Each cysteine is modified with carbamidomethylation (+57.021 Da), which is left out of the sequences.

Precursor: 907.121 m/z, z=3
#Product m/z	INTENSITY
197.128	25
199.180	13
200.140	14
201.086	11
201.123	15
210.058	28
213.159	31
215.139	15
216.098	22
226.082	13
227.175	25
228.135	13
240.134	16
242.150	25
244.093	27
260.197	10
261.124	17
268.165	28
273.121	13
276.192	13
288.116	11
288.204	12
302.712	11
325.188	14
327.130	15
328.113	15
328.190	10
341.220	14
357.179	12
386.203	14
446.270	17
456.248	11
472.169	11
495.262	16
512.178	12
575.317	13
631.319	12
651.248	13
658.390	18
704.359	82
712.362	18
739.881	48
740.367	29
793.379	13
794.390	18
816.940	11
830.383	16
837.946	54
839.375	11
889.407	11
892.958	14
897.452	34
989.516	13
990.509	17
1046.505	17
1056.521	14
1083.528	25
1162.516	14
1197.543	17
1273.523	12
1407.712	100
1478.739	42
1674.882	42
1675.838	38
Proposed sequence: VLQDSSAESQPVAPLNWGQHEGTLR (99%)
Chemical formula: C117H183N35O40 | Calculated mass: 2718.3362 Da | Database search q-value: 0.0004 | Taxon: Caenorhabditis elegans | Precursor neutral mass: 2718.341 Da
Fragment assignments: {"y12": 1407.71, "y12²⁺": 704.36, "y15²⁺": 837.95, "y13²⁺": 739.88, "y13": 1478.74, "y15": 1674.88, "y8": 897.45, "b2": 213.16, "internal PVA": 268.17, "internal QD": 244.09, "y9": 1083.53, "internal PV": 197.13, "internal LQ": 242.15, "internal SQ": 216.10, "y6": 712.36, "y4": 446.27, "b8": 830.38, "internal TL": 215.14, "internal LN-CO": 200.14, "y16-H2O²⁺": 892.96, "b3": 341.22, "internal QPV": 325.19, "y5": 575.32, "internal LN": 228.14, "internal LQD": 357.18, "y2": 288.20, "internal AE": 201.09, "b4": 456.25}

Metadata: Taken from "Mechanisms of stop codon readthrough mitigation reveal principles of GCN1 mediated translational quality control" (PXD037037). Species listed for the study: Caenorhabditis elegans and Homo sapiens. Peptides were generated by digestion with trypsin. Spectra were acquired by HCD fragmentation; the instrument was Q Exactive HF.